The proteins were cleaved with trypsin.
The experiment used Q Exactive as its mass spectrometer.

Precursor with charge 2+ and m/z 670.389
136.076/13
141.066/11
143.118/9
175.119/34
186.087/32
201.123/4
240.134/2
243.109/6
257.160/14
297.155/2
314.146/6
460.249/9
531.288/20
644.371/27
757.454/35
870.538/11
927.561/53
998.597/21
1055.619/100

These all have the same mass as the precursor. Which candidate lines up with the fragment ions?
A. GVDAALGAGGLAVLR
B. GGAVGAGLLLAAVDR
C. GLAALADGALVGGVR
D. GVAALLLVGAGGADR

Choose B, GGAVGAGLLLAAVDR. In terms of matched b and y ions, the counts are 1 for A, 10 for B, 1 for C and 1 for D.

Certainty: almost certain, 99%
Identified fragments: 175.119 is y1; 186.087 is b3; 460.249 is y4; 531.288 is y5; 644.371 is y6; 757.454 is y7; 870.538 is y8; 927.561 is y9; 998.597 is y10; 1055.619 is y11